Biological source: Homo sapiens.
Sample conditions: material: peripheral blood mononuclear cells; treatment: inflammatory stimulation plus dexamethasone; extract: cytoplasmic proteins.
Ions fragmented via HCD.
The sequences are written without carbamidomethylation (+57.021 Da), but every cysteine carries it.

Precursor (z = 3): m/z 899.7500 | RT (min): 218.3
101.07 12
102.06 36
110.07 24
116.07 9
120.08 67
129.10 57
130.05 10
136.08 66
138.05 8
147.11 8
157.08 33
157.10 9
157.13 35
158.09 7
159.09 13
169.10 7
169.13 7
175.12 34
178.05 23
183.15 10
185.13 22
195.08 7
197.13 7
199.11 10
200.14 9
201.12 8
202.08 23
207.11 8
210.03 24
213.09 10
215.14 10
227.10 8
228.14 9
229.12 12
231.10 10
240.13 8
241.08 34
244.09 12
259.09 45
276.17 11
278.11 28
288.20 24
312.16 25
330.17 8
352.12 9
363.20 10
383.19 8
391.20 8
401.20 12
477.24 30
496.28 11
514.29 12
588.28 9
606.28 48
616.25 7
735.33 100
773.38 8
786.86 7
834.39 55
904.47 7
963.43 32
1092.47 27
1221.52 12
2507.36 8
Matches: {"ALDTLYNIISNEEEEEVEENSTR": "99%"}
Mods: none
Intensity explained: 66%
Bonds covered: 13 of 22
Taxon: Homo sapiens
Precursor neutral mass: 2696.228 Da
Order not fixed by the main ion series: A1-L2, D3-T4, Y6-E13
Ions assigned: immonium E (102.06) | immonium Y (136.08) | a2 (157.13) | y1-17 (158.09) | y1 (175.12) | b2 (185.13) | internal-TL-18 (197.13) | internal-NI-28 (200.14) | internal-IS (201.12) | internal-SN (202.08) | internal-TL (215.14) | internal-NI (228.14) | internal-LD (229.12) | internal-EE-28 (231.10) | internal-EE-18 (241.08) | internal-NE (244.09) | internal-EE (259.09) | y2 (276.17) | internal-YN (278.11) | internal-LDT-18 (312.16) | internal-LDT (330.17) | y3 (363.20) | b4-18 (383.19) | internal-LYN (391.20) | b4 (401.20) | y4 (477.24) | b5-18 (496.28) | b5 (514.29) | y5-18 (588.28) | y5 (606.28) | y6 (735.33) | b7-18 (773.38) | y7 (834.39) | y8 (963.43) | y9 (1092.47) | y10 (1221.52)